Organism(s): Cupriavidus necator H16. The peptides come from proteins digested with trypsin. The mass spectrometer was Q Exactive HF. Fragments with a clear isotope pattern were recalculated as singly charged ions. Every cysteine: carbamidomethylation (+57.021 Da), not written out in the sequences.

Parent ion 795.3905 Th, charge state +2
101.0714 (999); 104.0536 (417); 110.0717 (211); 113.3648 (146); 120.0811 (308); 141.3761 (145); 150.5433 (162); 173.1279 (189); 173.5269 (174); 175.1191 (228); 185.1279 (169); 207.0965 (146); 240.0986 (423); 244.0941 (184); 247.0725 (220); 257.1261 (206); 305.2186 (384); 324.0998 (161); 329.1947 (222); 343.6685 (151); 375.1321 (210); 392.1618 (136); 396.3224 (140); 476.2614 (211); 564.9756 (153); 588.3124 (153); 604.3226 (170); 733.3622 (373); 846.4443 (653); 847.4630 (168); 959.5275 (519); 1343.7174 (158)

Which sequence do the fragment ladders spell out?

The precursor appears at m/z 795.3905 with charge 2+; its neutral mass is 1588.766 Da.

y series, C-terminal residue first, counted from water plus a proton (19.018):
y1 175.1191: +156.1013 = R
y3 329.1947: +154.0756 = perhaps G + P (order unknown)
y4 476.2614: +147.0667 = F
y5 604.3226: +128.0612 = Q
y6 733.3622: +129.0396 = E
y7 846.4443: +113.0821 = L/I
y8 959.5275: +113.0832 = L/I
y? 1343.7174: +384.1899 = a gap, left open
The whole peptide (MH+) lies 246.06 above the last y ion, matching perhaps D + M (order unknown)

The b ladder begins at 1.007 (a proton) and is read from the N-terminus:
b2 247.0725: +246.0652 = perhaps D + M (order unknown)
b3 375.1321: +128.0596 = Q

b 375.1321 plus y 959.5275 differs from the neutral mass plus two protons by 256.12 = a gap consistent with Q + Q

What the steps support is <gap 246.0652>Q<gap 256.12>LLEQF<gap 154.0756>R; they leave the rest open. I and L are not distinguished.

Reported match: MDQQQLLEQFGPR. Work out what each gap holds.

246.0652 Da is MD, whose residues add up to 246.067.
256.12 Da is QQ, whose residues add up to 256.117.
154.0756 Da is GP, whose residues add up to 154.074.
Whole peptide: calculated 1588.767 Da, measured 1588.766.

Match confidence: 99%
Fragment assignments:
imm. Q	101.07
y7	846.44
y8	959.53
imm. M	104.05
y6	733.36
imm. F	120.08
y1	175.12
y3	329.19
b2	247.07
y4	476.26
b3	375.13
int QQ	257.13
int DQ	244.09
y5	604.32
y11	1343.72